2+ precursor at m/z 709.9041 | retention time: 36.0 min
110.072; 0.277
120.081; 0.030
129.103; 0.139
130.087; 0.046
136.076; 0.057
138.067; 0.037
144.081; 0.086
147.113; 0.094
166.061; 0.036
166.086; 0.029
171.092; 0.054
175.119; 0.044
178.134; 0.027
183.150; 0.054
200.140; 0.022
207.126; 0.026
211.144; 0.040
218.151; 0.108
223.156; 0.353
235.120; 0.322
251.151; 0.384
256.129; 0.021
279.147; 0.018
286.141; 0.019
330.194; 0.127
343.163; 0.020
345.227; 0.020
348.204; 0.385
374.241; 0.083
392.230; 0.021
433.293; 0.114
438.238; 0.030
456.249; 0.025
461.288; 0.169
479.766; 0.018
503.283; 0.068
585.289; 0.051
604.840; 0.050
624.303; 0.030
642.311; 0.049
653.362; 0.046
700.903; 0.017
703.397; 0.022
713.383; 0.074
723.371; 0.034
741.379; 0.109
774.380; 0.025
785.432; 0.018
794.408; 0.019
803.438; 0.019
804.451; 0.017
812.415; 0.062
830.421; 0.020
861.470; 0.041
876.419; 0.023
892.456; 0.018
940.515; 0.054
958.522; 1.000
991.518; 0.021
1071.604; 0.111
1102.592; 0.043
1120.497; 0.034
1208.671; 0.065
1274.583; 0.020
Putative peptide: LPHLPGTSIEGVAK
Match confidence: confident
Mods: none | Error: +0.5 ppm | Bonds covered: 13 of 13 | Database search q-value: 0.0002 | Precursor neutral mass: 1417.794 Da | Stretches of unproven order: none
Ion assignments:
y1+	147.113
y2+	218.151
y4+	374.241
y5+	503.283
y7+	703.397
y8+	804.451
y9+	861.470
y10+	958.522
y10++	479.766
y11+	1071.604
y12+	1208.671
y12++	604.840
y13++	653.362
b2+	211.144
b3+	348.204
b4+	461.288
b8+	803.438
b11+	1102.592
y1-H2O+	129.103
y1-NH3+	130.087
y2-H2O+	200.140
y10-H2O+	940.515
b3-H2O+	330.194
b8-H2O+	785.432
a2+	183.150
a4+	433.293
p-H2O++	700.903
int(PH-CO)	207.126
int(HL-CO)	223.156
int(PH)	235.120
int(HL)	251.151
int(PGT)	256.129
int(EGV)	286.141
int(PGTS)	343.163
int(PGTSI)	456.249
int(PGTSIE)	585.289
imm H	110.072

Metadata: organism=Triticum aestivum. Sample details: material: protoplasts; genotype: transient expression of TaSGT1-GFP; treatment: bait TaSGT1-GFP; time: 16 h after transfection; extract: immunoprecipitation eluate. The proteins had been digested by trypsin. The fragments were produced by HCD.